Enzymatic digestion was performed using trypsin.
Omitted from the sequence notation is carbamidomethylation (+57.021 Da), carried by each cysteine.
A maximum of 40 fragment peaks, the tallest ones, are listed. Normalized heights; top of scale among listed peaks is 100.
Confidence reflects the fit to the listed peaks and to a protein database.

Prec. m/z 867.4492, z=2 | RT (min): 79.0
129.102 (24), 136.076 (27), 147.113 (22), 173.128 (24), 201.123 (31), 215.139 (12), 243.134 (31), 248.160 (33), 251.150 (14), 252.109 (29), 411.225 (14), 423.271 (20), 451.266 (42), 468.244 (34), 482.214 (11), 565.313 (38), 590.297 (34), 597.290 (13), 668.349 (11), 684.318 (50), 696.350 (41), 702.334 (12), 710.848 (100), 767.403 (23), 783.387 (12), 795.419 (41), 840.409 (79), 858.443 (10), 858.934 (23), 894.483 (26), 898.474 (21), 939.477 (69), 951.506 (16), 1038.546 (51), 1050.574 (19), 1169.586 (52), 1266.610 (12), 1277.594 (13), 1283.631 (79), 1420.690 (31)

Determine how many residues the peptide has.
Residue count: 16.

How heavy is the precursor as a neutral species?
1732.884 Da, which is the difference m/z − 1.00728 multiplied by 2.

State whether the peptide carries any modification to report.
Negative.

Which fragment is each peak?
147.113 y1, 248.160 y2, 411.225 y3, 468.244 y4, 597.290 y5, 684.318 y6, 783.387 y7, 840.409 y8, 939.477 y9, 1038.546 y10, 1169.586 y11, 1283.631 y12, 1420.690 y13, 710.848 y13++, 201.123 b2, 451.266 b4, 565.313 b5, 696.350 b6, 795.419 b7, 894.483 b8, 951.506 b9, 1050.574 b10, 129.102 y1-H2O, 1266.610 y12-NH3, 702.334 y13-NH3++, 173.128 a2, 423.271 a4, 668.349 a6, 858.443 parent-H2O++, 858.934 parent-NH3++, 251.150 internal IH, 252.109 internal HN, 136.076 Imm-Y

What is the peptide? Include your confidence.
SLIHNMVVGVSEGYTK, probability 99%

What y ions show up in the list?
y1, y2, y3, y4, y5, y6, y7, y8, y9, y10, y11, y12 and y13.

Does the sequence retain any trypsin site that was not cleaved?
No, none.

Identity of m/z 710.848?
m/z 710.848, ion y13++, the last 13 residues (HNMVVGVSEGYTK), charge 2+.

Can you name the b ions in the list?
b2, b4, b5, b6, b7, b8, b9 and b10.